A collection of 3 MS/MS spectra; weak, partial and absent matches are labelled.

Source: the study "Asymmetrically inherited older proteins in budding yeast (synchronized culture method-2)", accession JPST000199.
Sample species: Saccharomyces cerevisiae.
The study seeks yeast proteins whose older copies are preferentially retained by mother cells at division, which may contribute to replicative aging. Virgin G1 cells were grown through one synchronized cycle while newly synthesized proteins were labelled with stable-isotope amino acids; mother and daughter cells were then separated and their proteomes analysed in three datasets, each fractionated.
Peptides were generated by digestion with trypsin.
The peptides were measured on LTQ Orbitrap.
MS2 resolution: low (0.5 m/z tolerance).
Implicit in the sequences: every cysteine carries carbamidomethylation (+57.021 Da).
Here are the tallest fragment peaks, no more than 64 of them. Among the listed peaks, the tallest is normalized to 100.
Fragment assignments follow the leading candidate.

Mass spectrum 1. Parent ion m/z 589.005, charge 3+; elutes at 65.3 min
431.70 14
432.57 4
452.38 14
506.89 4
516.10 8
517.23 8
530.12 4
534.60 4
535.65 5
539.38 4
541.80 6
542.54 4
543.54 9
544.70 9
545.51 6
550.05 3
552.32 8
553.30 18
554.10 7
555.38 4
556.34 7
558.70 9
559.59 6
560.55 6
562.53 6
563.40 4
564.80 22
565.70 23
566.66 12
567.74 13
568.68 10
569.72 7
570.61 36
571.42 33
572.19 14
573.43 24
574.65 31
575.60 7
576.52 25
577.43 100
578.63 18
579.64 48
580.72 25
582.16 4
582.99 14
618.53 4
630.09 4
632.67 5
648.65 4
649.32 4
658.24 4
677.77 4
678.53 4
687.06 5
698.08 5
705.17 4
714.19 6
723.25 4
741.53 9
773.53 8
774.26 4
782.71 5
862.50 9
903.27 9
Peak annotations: no assignments
Interpretation: no reliable match
Observed mass: 1763.993 Da

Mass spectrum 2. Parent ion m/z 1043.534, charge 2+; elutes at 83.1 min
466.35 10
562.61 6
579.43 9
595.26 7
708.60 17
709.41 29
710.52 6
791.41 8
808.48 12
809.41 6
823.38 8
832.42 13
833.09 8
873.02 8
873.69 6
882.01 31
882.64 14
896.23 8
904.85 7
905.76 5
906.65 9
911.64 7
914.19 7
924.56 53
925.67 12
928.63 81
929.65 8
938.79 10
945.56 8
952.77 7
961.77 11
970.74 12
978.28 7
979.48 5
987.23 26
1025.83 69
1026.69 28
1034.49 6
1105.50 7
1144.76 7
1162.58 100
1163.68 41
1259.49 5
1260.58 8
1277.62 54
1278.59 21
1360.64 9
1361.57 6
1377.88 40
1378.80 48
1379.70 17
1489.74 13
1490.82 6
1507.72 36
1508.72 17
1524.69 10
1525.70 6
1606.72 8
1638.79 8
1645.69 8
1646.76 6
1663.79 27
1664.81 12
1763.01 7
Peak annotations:
ion	m/z
b6+	579.43
b7+	708.60
y6+	709.41
y6+ iso1	710.52
b8-H2O+ or y7-NH3+	791.41
y7+	808.48
y15-H2O++	823.38
y15++	832.42
y16-H2O++	873.02
y16++	882.01
b9-H2O+	906.65
b9+	924.56
b9+ iso1	925.67
y17++	938.79
y8+	945.56
b18++	970.74
y18++	987.23
prec-H2O++	1034.49
y9+	1105.50
y10+	1162.58
y10+ iso1	1163.68
y11-H2O+	1259.49
y11-NH3+ or b12-H2O+	1260.58
y11+	1277.62
b13-NH3+ or y12-H2O+	1360.64
b13+	1377.88
y12+	1378.80
y12+ iso1	1379.70
y13-H2O+	1489.74
y13-H2O+ iso1	1490.82
y13+	1507.72
y13+ iso1	1508.72
b14+	1524.69
b14+ iso1	1525.70
y14+	1606.72
b15+	1638.79
y15-H2O+	1645.69
y15+	1663.79
y15+ iso1	1664.81
y16+	1763.01
Interpretation: IPIVGVETN(+0.98)GCHVFNTSLK
Estimated probability: 99%
Alternatives: none
Chemical formula: C92H148N24O29S | Observed mass: 2085.053 Da

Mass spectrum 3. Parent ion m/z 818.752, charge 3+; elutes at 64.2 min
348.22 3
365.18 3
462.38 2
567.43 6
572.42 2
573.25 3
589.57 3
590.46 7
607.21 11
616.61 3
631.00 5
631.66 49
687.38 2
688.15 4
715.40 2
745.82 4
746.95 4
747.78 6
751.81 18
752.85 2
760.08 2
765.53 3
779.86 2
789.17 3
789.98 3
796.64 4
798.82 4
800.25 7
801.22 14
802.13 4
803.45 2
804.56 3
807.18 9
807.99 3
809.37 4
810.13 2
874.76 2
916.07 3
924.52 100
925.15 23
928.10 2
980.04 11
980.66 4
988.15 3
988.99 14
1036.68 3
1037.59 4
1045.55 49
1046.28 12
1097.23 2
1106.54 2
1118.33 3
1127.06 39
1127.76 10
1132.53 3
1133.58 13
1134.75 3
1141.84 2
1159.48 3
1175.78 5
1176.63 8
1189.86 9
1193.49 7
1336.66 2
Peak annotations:
ion	m/z
b3-NH3+	348.22
b3+	365.18
b5+	607.21
y18+++	751.81
y15++	924.52
y16++	988.99
y17++	1045.55
y18++	1127.06
y9+	1133.58
y9+ iso1	1134.75
Interpretation: SNYNQPQELIK(+6.02)PNWDEELPK(+6.02)
Estimated probability: 90%
Alternatives: none
Chemical formula: C97[13C]12H164N28O36 | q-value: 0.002 | Observed mass: 2453.234 Da